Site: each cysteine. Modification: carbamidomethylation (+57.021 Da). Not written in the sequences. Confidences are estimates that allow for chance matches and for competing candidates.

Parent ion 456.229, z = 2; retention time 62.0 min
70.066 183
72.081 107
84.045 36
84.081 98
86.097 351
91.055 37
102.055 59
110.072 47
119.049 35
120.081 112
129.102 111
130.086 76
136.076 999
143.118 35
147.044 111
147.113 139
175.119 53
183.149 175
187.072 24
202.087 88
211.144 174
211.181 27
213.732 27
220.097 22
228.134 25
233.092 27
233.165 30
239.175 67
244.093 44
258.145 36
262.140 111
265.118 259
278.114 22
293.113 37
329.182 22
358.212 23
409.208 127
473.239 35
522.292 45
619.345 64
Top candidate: YEPLFDK
Certainty: 99%
Also possible: -
Mods: none | Molecular formula: C44H62N8O13 | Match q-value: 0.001 | Observed mass: 910.443 Da | Residues the ladder does not order: Y1-E2
Marked peaks: immonium Y 136.076, immonium L/I 86.097, a2 265.118, immonium P 70.066, int. PL-CO 183.149, int. PL 211.144, y1 147.113, y3 409.208, immonium F 120.081, y2 262.140, y1-H2O 129.102, immonium K-NH3 84.081, y1-NH3 130.086, y5 619.345, immonium E 102.055, y4 522.292, b2 293.113, immonium E-H2O 84.045, int. PLFD 473.239, int. PLF 358.212

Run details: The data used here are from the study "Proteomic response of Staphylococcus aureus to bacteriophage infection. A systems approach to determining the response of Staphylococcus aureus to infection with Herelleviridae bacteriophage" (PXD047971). organism=Staphylococcus aureus. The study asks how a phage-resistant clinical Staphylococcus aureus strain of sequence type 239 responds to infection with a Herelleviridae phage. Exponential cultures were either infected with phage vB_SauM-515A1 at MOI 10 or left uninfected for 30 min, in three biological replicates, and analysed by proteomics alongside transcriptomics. Sample conditions: strain: SA191REV (sequence type 239); material: cells; medium: LB. Digestion enzyme: trypsin. Run on Q Exactive HF.